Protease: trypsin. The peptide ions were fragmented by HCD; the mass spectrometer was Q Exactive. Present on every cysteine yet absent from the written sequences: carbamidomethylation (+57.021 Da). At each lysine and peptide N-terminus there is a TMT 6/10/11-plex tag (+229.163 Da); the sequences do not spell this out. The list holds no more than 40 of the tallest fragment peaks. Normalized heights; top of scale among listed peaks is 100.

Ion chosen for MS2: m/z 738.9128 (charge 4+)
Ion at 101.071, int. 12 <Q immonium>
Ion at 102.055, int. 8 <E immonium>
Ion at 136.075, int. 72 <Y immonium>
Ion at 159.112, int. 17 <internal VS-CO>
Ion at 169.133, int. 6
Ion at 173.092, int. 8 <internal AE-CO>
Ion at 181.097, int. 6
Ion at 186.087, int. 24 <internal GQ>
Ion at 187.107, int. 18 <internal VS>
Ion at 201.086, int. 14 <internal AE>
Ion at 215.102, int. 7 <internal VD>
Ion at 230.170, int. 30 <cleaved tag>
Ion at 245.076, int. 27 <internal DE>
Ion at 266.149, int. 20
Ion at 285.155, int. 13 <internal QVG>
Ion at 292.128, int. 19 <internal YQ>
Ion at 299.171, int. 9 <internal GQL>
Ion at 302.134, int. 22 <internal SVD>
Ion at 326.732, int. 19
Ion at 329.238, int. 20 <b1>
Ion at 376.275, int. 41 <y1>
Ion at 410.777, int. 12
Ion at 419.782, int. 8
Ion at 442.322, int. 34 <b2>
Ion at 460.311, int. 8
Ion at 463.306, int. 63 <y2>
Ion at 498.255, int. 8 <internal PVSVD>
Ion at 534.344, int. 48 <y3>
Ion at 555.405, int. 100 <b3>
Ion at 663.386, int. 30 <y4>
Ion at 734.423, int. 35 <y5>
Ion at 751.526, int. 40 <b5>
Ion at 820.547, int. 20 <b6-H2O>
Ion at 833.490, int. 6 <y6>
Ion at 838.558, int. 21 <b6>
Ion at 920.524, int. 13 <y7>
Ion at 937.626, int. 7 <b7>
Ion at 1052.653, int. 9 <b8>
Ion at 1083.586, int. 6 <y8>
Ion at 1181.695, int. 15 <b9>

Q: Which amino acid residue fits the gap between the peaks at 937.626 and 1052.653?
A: Observed 115.027, residue mass 115.027, matched to aspartate (D).

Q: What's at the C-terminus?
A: Lysine, K.

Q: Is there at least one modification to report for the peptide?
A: No, none to report.

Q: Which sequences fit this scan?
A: VILPVSVDEYQVGQLYSVAEASK (0.99)

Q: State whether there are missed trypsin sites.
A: Missed cleavages: none.

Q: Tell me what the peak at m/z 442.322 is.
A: At m/z 442.322: b2, corresponding to the first 2 residues (VI), charge 1+.

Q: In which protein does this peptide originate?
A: Phosphatidylinositol transfer protein alpha isoform (Pitpna, P53810), residues 9 to 31.